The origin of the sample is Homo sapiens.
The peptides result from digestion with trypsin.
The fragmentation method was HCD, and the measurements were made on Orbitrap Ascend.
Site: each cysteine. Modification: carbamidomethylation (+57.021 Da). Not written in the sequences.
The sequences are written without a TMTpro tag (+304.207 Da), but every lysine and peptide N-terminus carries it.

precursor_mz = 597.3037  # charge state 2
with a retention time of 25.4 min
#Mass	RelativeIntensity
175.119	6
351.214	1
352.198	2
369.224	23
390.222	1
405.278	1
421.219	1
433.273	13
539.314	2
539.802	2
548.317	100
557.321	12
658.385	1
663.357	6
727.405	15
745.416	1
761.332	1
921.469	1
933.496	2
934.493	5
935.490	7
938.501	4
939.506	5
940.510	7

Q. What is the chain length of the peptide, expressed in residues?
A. It contains 7 residues.

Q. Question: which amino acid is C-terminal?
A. R = arginine.

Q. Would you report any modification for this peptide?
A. Yes, the peptide has phosphorylation on S4.

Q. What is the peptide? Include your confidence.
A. {"QPQS[Phospho]PPR": "99%"}

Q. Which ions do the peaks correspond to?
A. 175.12 = y1; 369.22 = y3; 761.33 = y6; 433.27 = b1; 658.39 = b3; 351.21 = y3-H2O; 352.20 = y3-NH3; 663.36 = y6-H3PO4; 727.41 = b4-H3PO4; 405.28 = a1; 548.32 = precursor-H3PO4++

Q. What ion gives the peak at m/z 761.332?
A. The ion y6 gives the peak at m/z 761.332; it corresponds to the last 6 residues (PQSPPR), charge 1+.

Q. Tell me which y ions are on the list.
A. y1, y3 and y6.

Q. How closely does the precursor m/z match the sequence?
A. Error in ppm: +0.2 (calculated m/z 597.3036).